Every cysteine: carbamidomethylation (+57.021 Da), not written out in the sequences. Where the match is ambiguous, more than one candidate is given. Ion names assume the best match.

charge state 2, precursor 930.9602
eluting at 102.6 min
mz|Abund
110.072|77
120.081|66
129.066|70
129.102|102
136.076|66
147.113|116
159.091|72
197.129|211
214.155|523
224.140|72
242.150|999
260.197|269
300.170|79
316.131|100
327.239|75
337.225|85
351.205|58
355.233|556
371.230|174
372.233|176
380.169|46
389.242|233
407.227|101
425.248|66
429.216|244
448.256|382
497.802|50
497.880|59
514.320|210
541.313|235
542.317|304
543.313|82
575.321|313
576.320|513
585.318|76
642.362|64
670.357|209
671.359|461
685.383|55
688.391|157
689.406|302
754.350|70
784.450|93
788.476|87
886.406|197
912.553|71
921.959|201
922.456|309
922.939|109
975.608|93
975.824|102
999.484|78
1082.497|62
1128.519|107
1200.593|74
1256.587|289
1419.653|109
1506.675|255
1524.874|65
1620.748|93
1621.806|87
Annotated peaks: 147.113 -> y1, 351.205 -> y3, 448.256 -> y4, 585.318 -> y5, 886.406 -> y8, 999.484 -> y9, 1128.519 -> y10, 1256.587 -> y12, 1419.653 -> y13, 1506.675 -> y14, 242.150 -> b2, 355.233 -> b3, 129.102 -> y1-H2O, 754.350 -> y7-NH3, 224.140 -> b2-H2O, 337.225 -> b3-H2O, 214.155 -> a2, 327.239 -> a3, 921.959 -> p-H2O²⁺, 922.456 -> p-NH3²⁺, 129.066 -> internal GA, 110.072 -> H immonium, 120.081 -> F immonium, 136.076 -> Y immonium
Rank 1: QILSYGAELDADHPGFK
Match confidence: 0.99
Modified residues: none | Monoisotopic mass: 1859.9054 Da | Matched intensity: 46% | Precursor neutral mass: 1859.906 Da | Residues the ladder does not order: Q1-I2, G6-A7, D10-D12, G15-F16

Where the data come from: Species: Homo sapiens. These are HCD spectra.